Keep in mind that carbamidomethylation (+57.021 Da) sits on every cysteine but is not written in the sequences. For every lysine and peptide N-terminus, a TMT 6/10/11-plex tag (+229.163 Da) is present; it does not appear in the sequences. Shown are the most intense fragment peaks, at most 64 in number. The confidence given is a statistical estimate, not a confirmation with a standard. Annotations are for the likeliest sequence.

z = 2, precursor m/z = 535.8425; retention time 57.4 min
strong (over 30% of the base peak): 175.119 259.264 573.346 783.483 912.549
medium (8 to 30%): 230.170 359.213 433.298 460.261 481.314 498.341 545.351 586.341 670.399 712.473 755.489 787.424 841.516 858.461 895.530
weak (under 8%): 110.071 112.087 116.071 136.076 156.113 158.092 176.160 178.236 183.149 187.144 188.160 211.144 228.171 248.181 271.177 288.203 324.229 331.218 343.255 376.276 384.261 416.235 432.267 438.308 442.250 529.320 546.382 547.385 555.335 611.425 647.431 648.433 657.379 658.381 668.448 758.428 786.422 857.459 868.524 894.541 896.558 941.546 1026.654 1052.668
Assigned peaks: {"y1": 175.12, "y2": 288.20, "y4": 498.34, "y5": 611.43, "y6": 712.47, "b1": 359.21, "b2": 460.26, "b3": 573.35, "b4": 670.40, "b5": 783.48, "y1-NH3": 158.09, "y2-NH3": 271.18, "y3-NH3": 384.26, "y4-NH3": 481.31, "b2-H2O": 442.25, "b3-H2O": 555.34, "a1": 331.22, "a2": 432.27, "a3": 545.35, "a5": 755.49, "LP-CO internal": 183.15, "LP internal": 211.14, "LPL internal": 324.23, "immonium R-NH3": 112.09, "intact tag": 230.17}
First choice: ETLPLLR
Estimated probability: 0.99
Mods: only the fixed ones
Chemical formula: C46[13C]4H88N11[15N]O13
Calculated mass: 1069.6698 Da
Mass error: +0.6 ppm
Intensity explained: 49%
Bond coverage: 6 of 6
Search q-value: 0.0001
Source protein: Probable N-acetyl-alpha-D-glucosaminyl L-malate deacetylase 2 (bshB2, O31857)
Position in protein: 56-62
Observed mass: 1069.670 Da
Stretches of unproven order: none
Probable second peptide in the scan: LQDAEAVTIGK, 3+, precursor 534.99. Ions: y1 376.28, y2 433.30, y3 546.38, b3 586.34, y4 647.43, b4 657.38, b5 786.42, b6 857.46

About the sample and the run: Sample organism: Bacillus subtilis PY79. Digestion protease: trypsin. Mass spectrometer: Orbitrap Fusion.